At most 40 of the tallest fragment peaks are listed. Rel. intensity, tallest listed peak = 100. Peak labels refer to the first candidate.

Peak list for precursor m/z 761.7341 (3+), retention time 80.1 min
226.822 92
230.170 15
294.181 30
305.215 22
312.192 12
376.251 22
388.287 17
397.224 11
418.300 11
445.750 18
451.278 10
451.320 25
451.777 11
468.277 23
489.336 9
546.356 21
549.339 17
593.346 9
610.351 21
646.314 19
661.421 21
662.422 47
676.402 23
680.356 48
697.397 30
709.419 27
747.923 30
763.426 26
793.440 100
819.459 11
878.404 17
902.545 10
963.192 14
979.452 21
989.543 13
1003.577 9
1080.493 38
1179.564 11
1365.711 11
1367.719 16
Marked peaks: y6 = 646.314, y8 +MT = 878.404, y9 +T = 979.452, y10 +T = 1080.493, y11 +V = 1179.564, b1 +[TMTpro]-Y = 468.277, b3 +PD = 680.356, b4 +L = 793.440, b6 +PI = 1003.577, internal PIT-H2O = 294.181, internal PIT = 312.192, cleaved tag = 305.215
Proposed peptides:
- [TMTpro]-YPDLPITVTTMTPTGSER (99%)
Precursor error: +0.7 ppm
Bonds covered: 9 of 17
Precursor neutral mass: 2282.180 Da

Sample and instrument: The digesting enzyme was trypsin. Measured on Orbitrap Fusion Lumos.